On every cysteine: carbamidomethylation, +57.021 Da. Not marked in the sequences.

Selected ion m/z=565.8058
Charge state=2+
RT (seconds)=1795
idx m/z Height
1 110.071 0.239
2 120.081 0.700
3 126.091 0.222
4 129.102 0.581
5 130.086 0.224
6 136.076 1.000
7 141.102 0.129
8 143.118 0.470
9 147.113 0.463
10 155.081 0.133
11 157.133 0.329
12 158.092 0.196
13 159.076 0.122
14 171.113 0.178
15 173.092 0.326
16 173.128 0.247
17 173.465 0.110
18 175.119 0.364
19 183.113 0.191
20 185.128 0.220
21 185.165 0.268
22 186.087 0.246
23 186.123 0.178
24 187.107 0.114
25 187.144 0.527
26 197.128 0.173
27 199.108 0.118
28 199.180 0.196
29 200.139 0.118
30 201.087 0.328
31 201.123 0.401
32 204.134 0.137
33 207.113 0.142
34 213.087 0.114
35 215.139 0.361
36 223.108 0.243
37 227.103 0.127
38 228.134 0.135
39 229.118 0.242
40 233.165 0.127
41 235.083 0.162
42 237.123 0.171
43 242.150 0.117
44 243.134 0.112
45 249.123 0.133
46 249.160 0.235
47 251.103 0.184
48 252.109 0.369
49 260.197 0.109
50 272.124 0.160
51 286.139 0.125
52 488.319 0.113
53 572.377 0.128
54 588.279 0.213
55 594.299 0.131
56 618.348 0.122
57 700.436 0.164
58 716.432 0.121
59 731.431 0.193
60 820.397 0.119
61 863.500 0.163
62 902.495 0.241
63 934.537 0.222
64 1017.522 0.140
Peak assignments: 147.113 [y1+]; 204.134 [y2+]; 618.348 [y6+]; 731.431 [y7+]; 186.087 [b2+]; 129.102 [y1-H2O+]; 130.086 [y1-NH3+]; 186.123 [y2-H2O+]; 187.107 [y2-NH3+]; 158.092 [a2+]
Best candidate: NADVIISDVGK
Estimated confidence: 0.90
PTMs: none | Molecular formula: C48H83N13O18 | Explained intensity: 17% | Stretches of unproven order: N1-A2, D3-V4, I6-V9

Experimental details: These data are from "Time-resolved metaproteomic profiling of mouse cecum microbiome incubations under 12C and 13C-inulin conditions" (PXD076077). Proteins were subjected to digestion with trypsin. MS2 spectra: HCD, acquired on Orbitrap Fusion.